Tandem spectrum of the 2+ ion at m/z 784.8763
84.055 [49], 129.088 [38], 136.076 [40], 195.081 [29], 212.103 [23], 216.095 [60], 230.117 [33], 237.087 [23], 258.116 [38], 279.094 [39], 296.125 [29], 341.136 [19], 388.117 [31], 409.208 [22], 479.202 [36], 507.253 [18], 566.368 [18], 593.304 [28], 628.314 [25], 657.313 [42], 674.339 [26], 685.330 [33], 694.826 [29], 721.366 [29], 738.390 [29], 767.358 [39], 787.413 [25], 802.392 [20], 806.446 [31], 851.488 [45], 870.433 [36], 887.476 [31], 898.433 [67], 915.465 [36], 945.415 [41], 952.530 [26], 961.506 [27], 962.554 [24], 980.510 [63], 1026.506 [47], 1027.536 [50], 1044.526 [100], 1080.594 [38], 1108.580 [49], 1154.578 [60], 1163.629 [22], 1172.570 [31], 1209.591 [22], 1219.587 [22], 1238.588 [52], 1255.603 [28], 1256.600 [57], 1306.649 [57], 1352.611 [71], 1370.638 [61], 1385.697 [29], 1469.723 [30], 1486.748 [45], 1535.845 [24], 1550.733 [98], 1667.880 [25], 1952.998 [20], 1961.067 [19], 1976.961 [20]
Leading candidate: QEM[Oxidation]IRQLEQTNY [99%]
Elemental formula: C65H105N19O24S | Monoisotopic mass: 1567.7301 Da | Precursor mass error: +5.1 ppm | From protein: Myeloid differentiation primary response protein MyD88 (MYD88, Q99836) | Residues: 176-187 | Taxon: Homo sapiens | Observed mass: 1567.738 Da | Residues whose order the peaks leave open: Q1-R5, N11-Y12
Fragment assignments: b8 at 1044.526 | b7-NH3 at 898.433 | b11-NH3 at 1370.638 | b9-H2O at 1154.578 | b10-NH3 at 1256.600 | b9-CH4SO at 1108.580 | b8-H2O at 1026.506 | b5-NH3 at 657.313 | imm Y at 136.076 | y6 at 767.358 | y2-NH3 at 279.094 | b7 at 915.465 | b11-H2O++ at 685.330 | a2 at 230.117 | b9 at 1172.570 | a7 at 887.476 | b3-NH3 at 388.117 | y2 at 296.125 | b6-CH4SO at 738.390 | b10-H2O at 1255.603 | b5 at 674.339 | b10-H2O++ at 628.314 | b6 at 802.392

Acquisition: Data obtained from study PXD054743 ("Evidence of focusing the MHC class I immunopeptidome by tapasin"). The biological source of the sample is Homo sapiens. The study asks whether the peptide-editing chaperone tapasin focuses the MHC class I peptide repertoire toward high-affinity ligands. MHC class I peptides were eluted from 721.220 cells engineered to express tapasin and one of three closely related allomorphs: HLA-B*44:02 (tapasin dependent), HLA-B*44:05 (tapasin independent) or HLA-B*44:05 W147A (tapasin dependent). The peptides of each line were fractionated into pools and analysed by mass spectrometry. Conditions of this sample: strain: LCL 721.220; material: B-lymphoblast cell line; genotype: HLA-B*44:02 with tapasin; extract: MHC class I immunoaffinity purified peptides, acid eluted; fraction: 5. Digestion enzyme: none used. Spectrometer: TripleTOF 5600.